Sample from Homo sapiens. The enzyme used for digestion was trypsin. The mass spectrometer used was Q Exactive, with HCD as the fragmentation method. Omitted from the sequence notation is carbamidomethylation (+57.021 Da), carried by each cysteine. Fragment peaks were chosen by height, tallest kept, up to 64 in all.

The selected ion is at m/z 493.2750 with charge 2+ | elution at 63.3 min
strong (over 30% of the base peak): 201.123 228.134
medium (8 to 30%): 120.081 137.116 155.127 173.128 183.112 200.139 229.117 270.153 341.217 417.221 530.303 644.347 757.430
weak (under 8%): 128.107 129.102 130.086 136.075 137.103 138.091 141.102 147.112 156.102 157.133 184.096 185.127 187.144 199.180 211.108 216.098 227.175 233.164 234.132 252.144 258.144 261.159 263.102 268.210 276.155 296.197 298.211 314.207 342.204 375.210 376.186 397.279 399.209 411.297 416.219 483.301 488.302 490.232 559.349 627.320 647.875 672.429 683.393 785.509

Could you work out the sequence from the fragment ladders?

The neutral mass is 984.535 Da for the 2+ precursor at m/z 493.2750.

y series, C-terminal residue first, counted from water plus a proton (19.018):
y1 155.127: +136.109 = K(+8.01)
y2 270.153: +115.026 = D
y3 417.221: +147.068 = F
y4 530.303: +113.082 = L/I
y5 644.347: +114.044 = N
y6 757.430: +113.083 = L/I
Going from the last y ion to the whole peptide (MH+): 228.11 = a gap that fits D + L/I, or E + V, or M + P (order open)

b-ion series, N-terminus onward, starting at 1.007 (a proton):
b2 229.117: +228.110 = a gap that fits D + L/I, or E + V, or M + P (order open)
b3 342.204: +113.087 = L/I

That gives [gap 228.110]LNLFDK[+8.0142]; these steps do not settle the rest. L is written for L/I.

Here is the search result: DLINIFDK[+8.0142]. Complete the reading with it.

DL accounts for the 228.110 gap (calc. 228.111).
Whole peptide: calculated 984.537 Da, measured 984.535.

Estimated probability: 0.99
Ions assigned:
| m/z | ion |
|---|---|
| 120.081 | immonium F |
| 137.116 | y1-H2O |
| 155.127 | y1 |
| 199.180 | LI-CO internal |
| 200.139 | IN-CO internal |
| 201.123 | a2 |
| 211.108 | b2-H2O |
| 227.175 | LI internal |
| 228.134 | IN internal |
| 229.117 | b2 |
| 233.164 | IF-CO internal |
| 252.144 | y2-H2O |
| 261.159 | IF internal |
| 263.102 | FD internal |
| 270.153 | y2 |
| 314.207 | a3 |
| 341.217 | LIN internal |
| 342.204 | b3 |
| 376.186 | IFD internal |
| 399.209 | y3-H2O |
| 417.221 | y3 |
| 530.303 | y4 |
| 627.320 | y5-NH3 |
| 644.347 | y5 |
| 757.430 | y6 |